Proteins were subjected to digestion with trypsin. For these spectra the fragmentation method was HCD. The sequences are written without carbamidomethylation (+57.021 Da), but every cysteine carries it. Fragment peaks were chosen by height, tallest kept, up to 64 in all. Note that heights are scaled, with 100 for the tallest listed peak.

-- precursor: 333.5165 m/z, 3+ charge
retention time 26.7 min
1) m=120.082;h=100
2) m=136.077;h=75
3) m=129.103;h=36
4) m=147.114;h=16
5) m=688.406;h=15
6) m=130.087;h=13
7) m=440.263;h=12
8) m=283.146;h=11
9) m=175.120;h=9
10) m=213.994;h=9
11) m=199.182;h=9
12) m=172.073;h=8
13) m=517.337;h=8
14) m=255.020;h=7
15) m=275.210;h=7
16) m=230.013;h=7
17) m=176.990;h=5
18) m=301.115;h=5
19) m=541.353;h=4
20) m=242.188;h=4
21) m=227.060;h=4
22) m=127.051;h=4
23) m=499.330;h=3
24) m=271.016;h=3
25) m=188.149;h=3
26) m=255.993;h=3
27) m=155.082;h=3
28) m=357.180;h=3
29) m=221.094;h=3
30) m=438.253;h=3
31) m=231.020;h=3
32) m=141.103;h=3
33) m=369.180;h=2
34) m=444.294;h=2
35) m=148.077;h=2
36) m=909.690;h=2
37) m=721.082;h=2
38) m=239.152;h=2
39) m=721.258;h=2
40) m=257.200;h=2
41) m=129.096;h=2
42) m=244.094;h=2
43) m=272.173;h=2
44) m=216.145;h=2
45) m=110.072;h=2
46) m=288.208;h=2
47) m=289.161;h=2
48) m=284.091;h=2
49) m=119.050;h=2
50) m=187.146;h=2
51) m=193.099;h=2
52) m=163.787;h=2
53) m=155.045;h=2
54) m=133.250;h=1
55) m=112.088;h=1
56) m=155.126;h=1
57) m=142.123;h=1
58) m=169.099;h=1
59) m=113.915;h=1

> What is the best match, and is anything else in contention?
FYGNELKK
Reliability: high

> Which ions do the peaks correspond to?
120.082 = immonium F | 129.103 = y1-H2O | 130.087 = y1-NH3 | 136.077 = immonium Y | 147.114 = y1 | 172.073 = int(GN) | 193.099 = int(YG-CO) | 221.094 = int(YG) | 242.188 = int(LK) | 244.094 = int(NE) | 275.210 = y2 | 283.146 = a2 | 301.115 = int(GNE) | 357.180 = int(NEL) | 499.330 = y4-H2O | 517.337 = y4 | 688.406 = y6

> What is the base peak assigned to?
m/z 120.082 is immonium F: the immonium ion of phenylalanine.

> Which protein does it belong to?
DNA polymerase kappa (POLK, Q9UBT6), residues 49 to 56.

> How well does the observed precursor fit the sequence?
Calculated m/z 333.5150 implies an error of +4.4 ppm.

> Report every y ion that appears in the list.
y1, y2, y4 and y6.